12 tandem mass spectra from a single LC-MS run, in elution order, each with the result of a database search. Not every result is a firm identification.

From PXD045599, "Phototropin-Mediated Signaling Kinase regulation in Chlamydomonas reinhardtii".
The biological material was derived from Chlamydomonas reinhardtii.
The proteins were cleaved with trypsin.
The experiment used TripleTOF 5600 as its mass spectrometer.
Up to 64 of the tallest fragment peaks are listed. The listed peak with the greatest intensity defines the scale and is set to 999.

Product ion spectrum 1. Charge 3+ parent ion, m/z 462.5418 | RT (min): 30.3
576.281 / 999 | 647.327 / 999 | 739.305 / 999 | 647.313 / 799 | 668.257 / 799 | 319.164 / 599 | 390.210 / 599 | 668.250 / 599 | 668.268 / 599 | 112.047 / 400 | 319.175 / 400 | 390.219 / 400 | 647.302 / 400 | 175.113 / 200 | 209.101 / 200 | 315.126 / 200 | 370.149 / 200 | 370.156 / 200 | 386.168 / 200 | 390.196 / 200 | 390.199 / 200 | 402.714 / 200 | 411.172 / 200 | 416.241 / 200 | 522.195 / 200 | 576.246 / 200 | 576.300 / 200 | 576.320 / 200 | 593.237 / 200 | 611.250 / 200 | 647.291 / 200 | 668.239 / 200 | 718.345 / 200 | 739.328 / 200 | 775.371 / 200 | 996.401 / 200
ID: HAEDSAGAADAAGSR [high, 99%]
PTMs: none
Mass error: +4.9 ppm
Taxon: Chlamydomonas reinhardtii
Ions assigned:
y3+ +GSR 319.175
y4+ +A 390.210
y6+ +DA 576.281
y7+ +A 647.313
y8+ +A 718.345
y9+ +G 775.371
b2+ +HA 209.101
b6+ 611.250
b7+ +G 668.268
b8+ +A 739.305
b8++ 370.156
b11+ +ADA 996.401
b5-H2O+ 522.195
b6-H2O+ 593.237

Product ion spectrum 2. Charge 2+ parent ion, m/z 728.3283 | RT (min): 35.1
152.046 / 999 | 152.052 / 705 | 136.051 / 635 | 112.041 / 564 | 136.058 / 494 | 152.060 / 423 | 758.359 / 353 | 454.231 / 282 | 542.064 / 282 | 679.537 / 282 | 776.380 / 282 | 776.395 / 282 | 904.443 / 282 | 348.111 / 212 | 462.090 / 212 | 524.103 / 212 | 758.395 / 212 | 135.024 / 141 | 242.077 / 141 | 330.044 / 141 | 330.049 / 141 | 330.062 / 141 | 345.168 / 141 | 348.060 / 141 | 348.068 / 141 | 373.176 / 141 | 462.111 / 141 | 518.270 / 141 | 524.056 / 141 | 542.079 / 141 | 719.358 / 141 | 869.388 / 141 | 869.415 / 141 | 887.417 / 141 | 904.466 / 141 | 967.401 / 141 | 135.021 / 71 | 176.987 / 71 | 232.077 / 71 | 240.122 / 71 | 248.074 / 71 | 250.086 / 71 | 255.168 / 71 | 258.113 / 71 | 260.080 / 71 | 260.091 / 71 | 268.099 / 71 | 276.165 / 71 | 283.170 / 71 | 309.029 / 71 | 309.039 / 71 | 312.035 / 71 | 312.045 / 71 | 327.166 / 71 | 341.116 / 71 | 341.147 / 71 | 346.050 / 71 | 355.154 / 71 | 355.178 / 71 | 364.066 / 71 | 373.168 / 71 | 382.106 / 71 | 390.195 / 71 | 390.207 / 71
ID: VDSGLQGGGS(ph)QGGTR [medium, 80%] or VDS(ph)GLQGGGSQGGTR [very low, 10%]
Taxon: Chlamydomonas reinhardtii
Ions assigned, taking the likeliest candidate:
y2+ +TR 276.165
y4+ +GG 390.207
y5+ +Q 518.270
y4-NH3+ 373.176
y9-H3PO4+ 758.359
b4-H2O+ 341.147
b5-H2O+ 454.231

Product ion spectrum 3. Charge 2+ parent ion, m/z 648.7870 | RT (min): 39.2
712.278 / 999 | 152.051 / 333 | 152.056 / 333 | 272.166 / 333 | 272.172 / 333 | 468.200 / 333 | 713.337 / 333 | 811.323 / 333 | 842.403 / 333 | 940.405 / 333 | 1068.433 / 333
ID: EVGAEVDASS(ph)PR [medium, 80%] or EVGAEVDAS(ph)SPR [very low, 10%]
Taxon: Chlamydomonas reinhardtii
Ions assigned, taking the likeliest candidate:
y2+ +PR 272.172
y6+ 712.278
y7+ +V 811.323
y10+ +GAE 1068.433
y8-H3PO4+ 842.403
b5-H2O+ 468.200

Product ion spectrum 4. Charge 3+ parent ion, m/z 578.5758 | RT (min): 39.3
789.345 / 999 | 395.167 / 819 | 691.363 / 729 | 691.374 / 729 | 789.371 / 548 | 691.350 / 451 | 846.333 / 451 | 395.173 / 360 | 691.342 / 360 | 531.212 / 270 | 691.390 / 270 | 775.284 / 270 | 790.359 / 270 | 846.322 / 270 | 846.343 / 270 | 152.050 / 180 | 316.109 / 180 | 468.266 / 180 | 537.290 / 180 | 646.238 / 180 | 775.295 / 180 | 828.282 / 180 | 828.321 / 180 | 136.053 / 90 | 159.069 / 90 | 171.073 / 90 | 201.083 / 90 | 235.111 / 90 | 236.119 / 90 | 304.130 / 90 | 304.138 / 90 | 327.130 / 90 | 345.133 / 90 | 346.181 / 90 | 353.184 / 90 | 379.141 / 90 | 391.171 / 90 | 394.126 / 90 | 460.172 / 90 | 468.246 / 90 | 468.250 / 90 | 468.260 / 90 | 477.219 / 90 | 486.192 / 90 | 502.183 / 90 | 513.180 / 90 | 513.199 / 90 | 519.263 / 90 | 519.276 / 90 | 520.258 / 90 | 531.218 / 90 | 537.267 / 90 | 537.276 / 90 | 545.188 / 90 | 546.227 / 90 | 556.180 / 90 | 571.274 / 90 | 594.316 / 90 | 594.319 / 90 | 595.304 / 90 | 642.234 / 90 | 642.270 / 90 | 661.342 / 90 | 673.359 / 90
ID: TGADDADEAVPGS(ph)PHSK [fairly high, 90%] or TGADDADEAVPGSPHS(ph)K [very low, 10%]
PTMs: phosphorylation on S13
Mass error: +6.6 ppm
Taxon: Chlamydomonas reinhardtii
Ions assigned, taking the likeliest candidate:
y4+ 468.260
y7+ +PGS(ph) 789.345
y7++ 395.167
b5+ 460.172
b6+ +A 531.212
b7+ +D 646.238
b8+ +E 775.284
b9+ +A 846.322
y5-H3PO4+ 537.276
y6-H3PO4+ 594.316
y7-H3PO4+ 691.350
y7-H3PO4++ 346.181
b4-H2O+ 327.130
b6-H2O+ 513.199
b9-H2O+ 828.321

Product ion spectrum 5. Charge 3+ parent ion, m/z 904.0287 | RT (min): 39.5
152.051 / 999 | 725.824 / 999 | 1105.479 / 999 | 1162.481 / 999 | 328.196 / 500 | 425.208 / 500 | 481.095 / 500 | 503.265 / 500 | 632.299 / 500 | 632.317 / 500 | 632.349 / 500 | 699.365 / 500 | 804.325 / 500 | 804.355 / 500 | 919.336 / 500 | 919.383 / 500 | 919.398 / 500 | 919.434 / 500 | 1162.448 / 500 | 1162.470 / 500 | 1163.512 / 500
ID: KGAANGT(ph)VGNTS(ph)DGSAGGEDGDEDNVR [very low, 15%] or KGAANGTVGNTS(ph)DGS(ph)AGGEDGDEDNVR [very low, 10%] or KGAANGT(ph)VGNTSDGS(ph)AGGEDGDEDNVR [very low, 10%] or KGAANGTVGNT(ph)S(ph)DGSAGGEDGDEDNVR [very low, 10%]
Ions assigned, taking the likeliest candidate:
y4+ 503.265
y5+ +E 632.299
y7+ +GD 804.355
y8+ +D 919.383
y11+ +GGE 1162.470
b4+ 328.196
b5-NH3+ 425.208

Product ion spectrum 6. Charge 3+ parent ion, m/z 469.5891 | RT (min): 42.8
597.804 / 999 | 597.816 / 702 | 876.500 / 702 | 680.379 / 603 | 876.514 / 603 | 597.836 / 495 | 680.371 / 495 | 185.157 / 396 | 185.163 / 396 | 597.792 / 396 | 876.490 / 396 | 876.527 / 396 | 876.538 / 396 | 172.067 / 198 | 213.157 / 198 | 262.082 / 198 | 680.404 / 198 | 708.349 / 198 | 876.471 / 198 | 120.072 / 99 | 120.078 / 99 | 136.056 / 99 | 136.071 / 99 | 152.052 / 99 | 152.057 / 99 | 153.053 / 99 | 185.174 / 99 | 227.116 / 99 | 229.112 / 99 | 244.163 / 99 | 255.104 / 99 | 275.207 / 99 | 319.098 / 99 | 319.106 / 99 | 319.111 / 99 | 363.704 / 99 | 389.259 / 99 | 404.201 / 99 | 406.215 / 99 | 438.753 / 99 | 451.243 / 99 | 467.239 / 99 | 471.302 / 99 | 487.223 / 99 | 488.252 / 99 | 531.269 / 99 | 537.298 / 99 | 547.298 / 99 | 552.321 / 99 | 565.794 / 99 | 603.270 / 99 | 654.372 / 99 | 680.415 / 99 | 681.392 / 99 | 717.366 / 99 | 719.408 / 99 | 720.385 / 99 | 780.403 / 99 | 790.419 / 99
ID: VIGGGM(ox)PVGAYGGKK [fairly high, 90%]
PTMs: oxidation on M6
Mass error: +4.8 ppm
Taxon: Chlamydomonas reinhardtii
Ions assigned:
y2+ +KK 275.207
y5+ +YGG 552.321
y7+ +GA 680.371
y9+ +PV 876.490
y9++ 438.753
y13++ 597.804
b2+ +VI 213.157
b6+ 531.269
a2+ 185.163
internal GGGM(ox) 319.106
internal PVGAY 488.252

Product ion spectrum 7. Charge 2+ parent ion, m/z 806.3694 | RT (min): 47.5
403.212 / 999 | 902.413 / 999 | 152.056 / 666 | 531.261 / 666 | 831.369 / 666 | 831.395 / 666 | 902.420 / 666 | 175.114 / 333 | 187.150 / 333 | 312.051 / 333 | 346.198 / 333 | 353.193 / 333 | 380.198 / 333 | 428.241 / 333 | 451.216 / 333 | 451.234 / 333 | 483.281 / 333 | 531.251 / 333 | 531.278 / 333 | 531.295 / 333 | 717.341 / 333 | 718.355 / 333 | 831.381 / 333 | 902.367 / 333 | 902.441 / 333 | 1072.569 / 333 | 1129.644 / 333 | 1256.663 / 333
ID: TLTS(ph)GGLANGEGAGGGGR [very low, 35%] or T(ph)LTSGGLANGEGAGGGGR [very low, 30%] or TLT(ph)SGGLANGEGAGGGGR [very low, 25%]
Taxon: Chlamydomonas reinhardtii
Ions assigned, taking the likeliest candidate:
y5+ 403.212
y7+ +GA 531.261
y9+ +GE 717.341
y10+ +N 831.369
y11+ +A 902.413

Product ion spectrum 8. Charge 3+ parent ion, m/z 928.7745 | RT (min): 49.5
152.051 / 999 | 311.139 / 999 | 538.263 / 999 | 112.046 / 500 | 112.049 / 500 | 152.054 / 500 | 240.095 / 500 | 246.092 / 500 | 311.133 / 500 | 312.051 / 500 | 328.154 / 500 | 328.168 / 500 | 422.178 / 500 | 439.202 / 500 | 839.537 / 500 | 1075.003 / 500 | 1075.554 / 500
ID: (pyro)-QQAQVTAAEDTAS(ph)EPEPEPKPVDRK [very low, 30%] or (pyro)-QQAQVTAAEDT(ph)ASEPEPEPKPVDRK [very low, 20%] or (pyro)-QQAQVT(ph)AAEDTASEPEPEPKPVDRK [very low, 10%]
Ions assigned, taking the likeliest candidate:
b2+ +(pyro)-QQ 240.095
b3+ +A 311.133
b4+ +Q 439.202
b5+ +V 538.263
y20-H3PO4++ 1075.003

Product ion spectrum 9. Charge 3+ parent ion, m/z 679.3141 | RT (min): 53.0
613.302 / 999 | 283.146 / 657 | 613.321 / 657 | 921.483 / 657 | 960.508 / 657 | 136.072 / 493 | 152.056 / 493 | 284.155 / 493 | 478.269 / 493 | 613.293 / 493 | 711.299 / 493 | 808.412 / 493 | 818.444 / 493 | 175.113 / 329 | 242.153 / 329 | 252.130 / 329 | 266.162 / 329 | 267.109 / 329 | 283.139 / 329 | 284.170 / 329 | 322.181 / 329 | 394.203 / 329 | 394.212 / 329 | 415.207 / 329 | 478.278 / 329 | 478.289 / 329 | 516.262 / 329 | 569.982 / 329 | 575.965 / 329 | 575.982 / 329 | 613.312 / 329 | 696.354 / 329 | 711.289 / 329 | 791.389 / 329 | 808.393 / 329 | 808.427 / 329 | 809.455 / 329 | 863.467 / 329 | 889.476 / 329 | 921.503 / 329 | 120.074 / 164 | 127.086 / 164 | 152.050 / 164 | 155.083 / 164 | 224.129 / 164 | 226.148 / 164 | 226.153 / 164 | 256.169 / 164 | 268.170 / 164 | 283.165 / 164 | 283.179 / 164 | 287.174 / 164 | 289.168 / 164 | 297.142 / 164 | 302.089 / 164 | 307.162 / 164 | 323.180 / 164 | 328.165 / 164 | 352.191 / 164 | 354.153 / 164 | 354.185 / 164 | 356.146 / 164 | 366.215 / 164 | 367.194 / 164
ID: GPPAAGGAPAAAAALT(ph)PTGS(ph)GGR [medium, 80%] or GPPAAGGAPAAAAALT(ph)PT(ph)GSGGR [very low, 10%]
Taxon: Chlamydomonas reinhardtii
Ions assigned, taking the likeliest candidate:
y3+ +GGR 289.168
y7+ 711.289
y7++ 356.146
b2+ +GP 155.083
b3+ +P 252.130
b4+ +A 323.180
b5+ +A 394.212
b12+ 889.476
b13+ +A 960.508
y5-H3PO4+ 415.207
y6-H3PO4+ 516.262
y7-H3PO4+ 613.302
y7-H3PO4++ 307.162
y19-H3PO4++ 808.393
a2+ 127.086
a5+ 366.215
internal AAL 256.169

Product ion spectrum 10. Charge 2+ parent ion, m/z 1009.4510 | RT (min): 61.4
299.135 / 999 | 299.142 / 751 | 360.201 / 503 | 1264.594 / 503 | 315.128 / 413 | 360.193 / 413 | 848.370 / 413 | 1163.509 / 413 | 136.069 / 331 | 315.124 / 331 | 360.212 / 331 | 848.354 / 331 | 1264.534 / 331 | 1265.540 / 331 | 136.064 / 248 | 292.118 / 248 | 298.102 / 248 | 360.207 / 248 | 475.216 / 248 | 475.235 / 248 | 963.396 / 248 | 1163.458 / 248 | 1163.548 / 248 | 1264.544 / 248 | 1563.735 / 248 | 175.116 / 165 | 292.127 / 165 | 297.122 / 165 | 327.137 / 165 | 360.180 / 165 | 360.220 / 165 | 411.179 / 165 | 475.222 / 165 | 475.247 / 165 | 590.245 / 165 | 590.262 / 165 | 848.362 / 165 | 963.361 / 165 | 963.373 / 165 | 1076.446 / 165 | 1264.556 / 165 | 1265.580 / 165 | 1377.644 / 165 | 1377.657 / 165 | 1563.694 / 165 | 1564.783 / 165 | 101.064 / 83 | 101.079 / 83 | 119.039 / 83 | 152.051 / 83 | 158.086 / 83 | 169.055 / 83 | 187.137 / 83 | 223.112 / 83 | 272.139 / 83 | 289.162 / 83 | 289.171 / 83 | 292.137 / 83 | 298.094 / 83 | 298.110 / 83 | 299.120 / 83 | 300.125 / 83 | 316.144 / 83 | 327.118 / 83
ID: YYQGELTSLDEEDDAGGR [high, 99%]
PTMs: none
Mass error: +16.1 ppm
Taxon: Chlamydomonas reinhardtii
Ions assigned:
y1+ +R 175.116
y3+ +GG 289.162
y4+ +A 360.201
y5+ +D 475.222
y6+ +D 590.245
y8+ +EE 848.354
y9+ +D 963.361
y10+ +L 1076.446
y11+ +S 1163.458
y12+ +T 1264.534
y15+ +GEL 1563.694
b2+ +YY 327.137
y3-NH3+ 272.139
a2+ 299.142
internal QGE-H2O 297.122
internal QGE 315.128

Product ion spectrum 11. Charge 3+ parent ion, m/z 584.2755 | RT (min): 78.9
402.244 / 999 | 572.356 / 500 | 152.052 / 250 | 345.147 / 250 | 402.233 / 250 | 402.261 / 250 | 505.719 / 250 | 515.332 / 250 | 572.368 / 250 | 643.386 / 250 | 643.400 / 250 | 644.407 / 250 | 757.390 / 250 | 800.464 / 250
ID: FSQVAS(ph)AGS(ph)LAGLGLGR [very low, 30%] or FS(ph)QVAS(ph)AGSLAGLGLGR [very low, 30%] or FS(ph)QVASAGS(ph)LAGLGLGR [very low, 25%]
Taxon: Chlamydomonas reinhardtii
Ions assigned, taking the likeliest candidate:
y4+ 402.244
y5+ +L 515.332
y6+ +G 572.356
y7+ +A 643.386

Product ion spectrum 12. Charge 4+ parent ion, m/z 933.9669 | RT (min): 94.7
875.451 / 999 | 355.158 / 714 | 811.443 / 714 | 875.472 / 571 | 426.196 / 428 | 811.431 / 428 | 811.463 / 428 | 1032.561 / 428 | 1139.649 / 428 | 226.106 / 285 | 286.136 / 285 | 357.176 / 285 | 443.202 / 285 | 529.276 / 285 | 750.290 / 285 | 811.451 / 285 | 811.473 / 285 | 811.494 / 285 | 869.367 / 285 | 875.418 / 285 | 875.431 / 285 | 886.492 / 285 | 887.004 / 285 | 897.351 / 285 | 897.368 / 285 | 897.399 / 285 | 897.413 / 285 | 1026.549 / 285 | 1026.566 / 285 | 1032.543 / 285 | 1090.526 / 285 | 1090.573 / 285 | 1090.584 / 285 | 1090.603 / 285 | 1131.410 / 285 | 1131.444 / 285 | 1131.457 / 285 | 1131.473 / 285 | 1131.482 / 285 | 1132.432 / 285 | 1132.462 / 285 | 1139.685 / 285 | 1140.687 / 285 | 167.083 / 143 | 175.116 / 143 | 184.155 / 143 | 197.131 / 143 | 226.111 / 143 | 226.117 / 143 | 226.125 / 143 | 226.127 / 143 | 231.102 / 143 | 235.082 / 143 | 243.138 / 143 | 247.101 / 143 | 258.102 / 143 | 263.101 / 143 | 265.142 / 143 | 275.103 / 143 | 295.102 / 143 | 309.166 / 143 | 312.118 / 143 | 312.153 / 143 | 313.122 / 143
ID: DTDRDFFM(ox)SPQEAIEYGLVDAIISKPQM(ox)LQSR [low, 60%]
Ions assigned:
y1+ +R 175.116
y7+ 875.431
y9+ +SK 1090.573
y16++ 886.492
y18++ +EY 1032.543
b7+ 897.368
b9+ +M(ox)S 1131.444
y7-CH4SO+ 811.443
y9-CH4SO+ 1026.566
y10-CH4SO+ 1139.649